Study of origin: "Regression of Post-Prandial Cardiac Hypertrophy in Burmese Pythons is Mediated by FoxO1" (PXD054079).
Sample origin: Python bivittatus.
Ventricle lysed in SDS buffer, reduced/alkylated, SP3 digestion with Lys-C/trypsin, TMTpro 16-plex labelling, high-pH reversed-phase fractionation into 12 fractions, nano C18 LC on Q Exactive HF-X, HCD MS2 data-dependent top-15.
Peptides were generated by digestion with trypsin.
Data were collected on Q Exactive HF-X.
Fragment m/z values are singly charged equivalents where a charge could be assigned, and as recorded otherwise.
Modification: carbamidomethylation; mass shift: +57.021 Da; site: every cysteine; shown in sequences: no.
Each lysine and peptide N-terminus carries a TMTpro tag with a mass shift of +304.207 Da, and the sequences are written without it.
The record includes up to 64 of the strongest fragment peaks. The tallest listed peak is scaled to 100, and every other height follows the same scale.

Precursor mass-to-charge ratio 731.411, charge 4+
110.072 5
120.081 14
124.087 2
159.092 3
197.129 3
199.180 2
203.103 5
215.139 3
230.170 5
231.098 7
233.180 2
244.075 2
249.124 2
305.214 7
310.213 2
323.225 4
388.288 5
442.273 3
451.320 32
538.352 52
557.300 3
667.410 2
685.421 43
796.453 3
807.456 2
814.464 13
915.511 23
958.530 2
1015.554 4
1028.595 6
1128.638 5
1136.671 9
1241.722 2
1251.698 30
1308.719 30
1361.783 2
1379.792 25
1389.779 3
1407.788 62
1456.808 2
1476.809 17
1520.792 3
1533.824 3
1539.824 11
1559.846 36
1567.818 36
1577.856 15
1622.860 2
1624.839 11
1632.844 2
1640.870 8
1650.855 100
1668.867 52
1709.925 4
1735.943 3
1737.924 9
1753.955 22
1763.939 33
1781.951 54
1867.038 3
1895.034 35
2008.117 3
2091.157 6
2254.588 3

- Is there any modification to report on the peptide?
  Nope.

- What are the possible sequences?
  {"HDFKDGVCTLLITEFSK": 0.99}

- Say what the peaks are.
    110.072 immonium H
  120.081 immonium F
  197.129 int TL-H2O
  203.103 int TE-CO
  215.139 int TL
  231.098 int TE
  305.214 intact tag
  442.273 b1
  451.320 y1
  538.352 y2
  557.300 b2
  667.410 y3-H2O
  685.421 y3
  796.453 y4-H2O
  814.464 y4
  915.511 y5
  1028.595 y6
  1136.671 b4
  1251.698 b5
  1308.719 b6
  1379.792 a7
  1389.779 b7-H2O
  1407.788 b7
  1539.824 a8
  1567.818 b8
  1640.870 a9
  1650.855 b9-H2O
  1668.867 b9
  1753.955 a10
  1763.939 b10-H2O
  1781.951 b10
  1867.038 a11
  1895.034 b11
  2008.117 b12
  2091.157 b13-H2O

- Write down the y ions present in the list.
  y1, y2, y3, y4, y5 and y6.